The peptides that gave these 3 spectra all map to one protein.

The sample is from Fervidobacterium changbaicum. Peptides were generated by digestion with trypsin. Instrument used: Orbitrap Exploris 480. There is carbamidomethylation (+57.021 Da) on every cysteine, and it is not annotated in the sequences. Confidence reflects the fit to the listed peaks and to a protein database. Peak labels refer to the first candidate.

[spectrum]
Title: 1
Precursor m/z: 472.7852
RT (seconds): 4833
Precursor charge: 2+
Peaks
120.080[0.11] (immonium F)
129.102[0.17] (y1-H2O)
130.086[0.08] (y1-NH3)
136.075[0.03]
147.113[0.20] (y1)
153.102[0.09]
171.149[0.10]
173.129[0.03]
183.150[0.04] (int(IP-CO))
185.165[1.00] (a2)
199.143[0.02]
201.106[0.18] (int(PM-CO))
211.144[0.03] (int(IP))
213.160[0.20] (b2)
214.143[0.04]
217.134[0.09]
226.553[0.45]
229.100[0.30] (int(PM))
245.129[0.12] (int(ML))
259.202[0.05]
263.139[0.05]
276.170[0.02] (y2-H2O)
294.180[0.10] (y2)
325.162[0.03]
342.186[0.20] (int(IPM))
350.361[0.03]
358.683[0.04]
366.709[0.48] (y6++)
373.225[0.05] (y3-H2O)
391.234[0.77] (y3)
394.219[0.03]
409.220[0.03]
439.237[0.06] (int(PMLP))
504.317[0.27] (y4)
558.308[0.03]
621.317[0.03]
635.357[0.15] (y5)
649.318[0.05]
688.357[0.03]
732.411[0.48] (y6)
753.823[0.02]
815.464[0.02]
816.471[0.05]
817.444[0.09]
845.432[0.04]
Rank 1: VIPMLPFK, probability 0.99

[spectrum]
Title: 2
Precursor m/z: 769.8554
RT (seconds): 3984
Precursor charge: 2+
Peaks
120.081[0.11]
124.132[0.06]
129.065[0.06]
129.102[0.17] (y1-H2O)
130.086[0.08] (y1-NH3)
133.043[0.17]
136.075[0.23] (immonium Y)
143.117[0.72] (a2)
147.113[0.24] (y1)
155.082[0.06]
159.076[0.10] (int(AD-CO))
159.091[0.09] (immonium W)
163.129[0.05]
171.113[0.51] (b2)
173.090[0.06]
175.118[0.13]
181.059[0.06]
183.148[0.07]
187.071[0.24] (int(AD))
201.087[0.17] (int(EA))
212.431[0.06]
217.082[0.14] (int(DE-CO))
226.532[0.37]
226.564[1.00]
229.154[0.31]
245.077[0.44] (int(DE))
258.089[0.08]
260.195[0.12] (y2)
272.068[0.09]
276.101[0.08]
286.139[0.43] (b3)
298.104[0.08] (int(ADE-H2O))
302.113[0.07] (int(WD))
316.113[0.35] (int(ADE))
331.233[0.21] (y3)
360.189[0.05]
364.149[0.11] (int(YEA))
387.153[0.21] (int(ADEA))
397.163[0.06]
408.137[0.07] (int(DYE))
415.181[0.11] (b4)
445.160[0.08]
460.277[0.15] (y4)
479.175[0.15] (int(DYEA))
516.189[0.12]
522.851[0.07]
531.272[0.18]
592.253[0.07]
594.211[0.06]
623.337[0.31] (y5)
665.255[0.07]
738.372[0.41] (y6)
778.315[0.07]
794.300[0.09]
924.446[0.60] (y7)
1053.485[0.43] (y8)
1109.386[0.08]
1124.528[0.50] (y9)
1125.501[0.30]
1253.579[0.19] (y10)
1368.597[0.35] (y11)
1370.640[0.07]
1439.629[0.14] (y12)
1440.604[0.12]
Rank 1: VADEAEWDYEALK, probability 0.99

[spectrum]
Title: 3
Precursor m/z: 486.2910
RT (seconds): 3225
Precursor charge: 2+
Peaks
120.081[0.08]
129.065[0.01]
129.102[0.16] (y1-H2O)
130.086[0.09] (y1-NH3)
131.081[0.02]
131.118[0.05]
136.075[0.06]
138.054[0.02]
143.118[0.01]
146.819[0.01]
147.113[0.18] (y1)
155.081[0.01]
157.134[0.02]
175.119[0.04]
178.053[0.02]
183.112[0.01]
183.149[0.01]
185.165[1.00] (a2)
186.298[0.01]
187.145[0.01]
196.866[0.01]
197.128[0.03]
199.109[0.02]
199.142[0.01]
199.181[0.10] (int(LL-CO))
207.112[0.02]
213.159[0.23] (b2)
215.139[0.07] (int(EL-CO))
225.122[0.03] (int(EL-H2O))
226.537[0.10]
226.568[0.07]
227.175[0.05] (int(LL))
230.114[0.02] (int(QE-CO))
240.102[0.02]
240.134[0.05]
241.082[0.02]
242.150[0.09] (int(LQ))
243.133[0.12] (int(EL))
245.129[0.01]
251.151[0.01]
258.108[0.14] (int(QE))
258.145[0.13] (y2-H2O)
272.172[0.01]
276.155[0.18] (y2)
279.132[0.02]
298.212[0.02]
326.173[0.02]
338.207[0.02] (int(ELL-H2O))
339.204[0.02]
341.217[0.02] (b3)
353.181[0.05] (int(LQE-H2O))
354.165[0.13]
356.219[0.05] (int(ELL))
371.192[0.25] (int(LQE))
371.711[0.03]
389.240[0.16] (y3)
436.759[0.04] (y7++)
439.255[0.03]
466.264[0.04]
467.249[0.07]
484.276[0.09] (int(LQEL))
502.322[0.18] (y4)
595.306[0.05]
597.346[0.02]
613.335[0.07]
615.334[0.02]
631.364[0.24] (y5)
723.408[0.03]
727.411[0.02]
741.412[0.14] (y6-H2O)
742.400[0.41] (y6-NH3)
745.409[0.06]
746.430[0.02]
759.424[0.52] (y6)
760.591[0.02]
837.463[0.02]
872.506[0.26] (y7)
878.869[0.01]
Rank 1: VLQELLEK, probability 0.99

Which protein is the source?
Ribonuclease R (rnr, A0AAE5XC99).

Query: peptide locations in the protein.
VIPMLPFK (311-318), VLQELLEK (500-507), VADEAEWDYEALK (599-611).

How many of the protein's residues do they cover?
29 of 769 residues covered (4%).